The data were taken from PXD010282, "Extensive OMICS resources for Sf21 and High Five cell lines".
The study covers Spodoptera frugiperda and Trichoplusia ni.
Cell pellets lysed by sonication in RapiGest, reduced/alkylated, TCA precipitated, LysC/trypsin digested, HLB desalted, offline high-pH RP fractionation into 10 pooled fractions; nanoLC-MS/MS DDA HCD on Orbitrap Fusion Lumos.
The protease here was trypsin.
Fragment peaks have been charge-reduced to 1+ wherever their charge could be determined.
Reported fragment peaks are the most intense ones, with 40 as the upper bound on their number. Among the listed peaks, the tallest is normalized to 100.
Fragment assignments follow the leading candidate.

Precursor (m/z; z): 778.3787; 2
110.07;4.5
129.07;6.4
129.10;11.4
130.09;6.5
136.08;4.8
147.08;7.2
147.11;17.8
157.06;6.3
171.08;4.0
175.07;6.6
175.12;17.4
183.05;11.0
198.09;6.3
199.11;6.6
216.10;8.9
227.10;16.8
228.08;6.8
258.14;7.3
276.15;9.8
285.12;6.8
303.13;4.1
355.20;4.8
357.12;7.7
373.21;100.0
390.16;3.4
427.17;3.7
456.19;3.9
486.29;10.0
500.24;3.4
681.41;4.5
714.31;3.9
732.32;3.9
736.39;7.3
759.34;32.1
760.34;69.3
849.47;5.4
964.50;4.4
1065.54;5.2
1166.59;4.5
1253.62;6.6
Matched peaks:
147.11,y1 +K
276.15,y2 +E
373.21,y3 +P
486.29,y4 +I
736.39,y6 +SY
849.47,y7 +L
964.50,y8 +D
1065.54,y9 +T
1166.59,y10 +T
1253.62,y11 +S
175.07,b2 +SS
303.13,b3 +Q
390.16,b4 +S
129.10,y1-H2O
130.09,y1-NH3
258.14,y2-H2O
355.20,y3-H2O
157.06,b2-H2O
285.12,b3-H2O
147.08,a2
198.09,internal SQ-H2O
199.11,internal PE-CO
216.10,internal SQ
227.10,internal PE
136.08,imm(Y)
Call: SSQSTTDLSYIPEK [very high]
PTMs: none
Error: +1.0 ppm
Intensity explained: 60%
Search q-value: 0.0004
Order not shown by the fragments: S9-Y10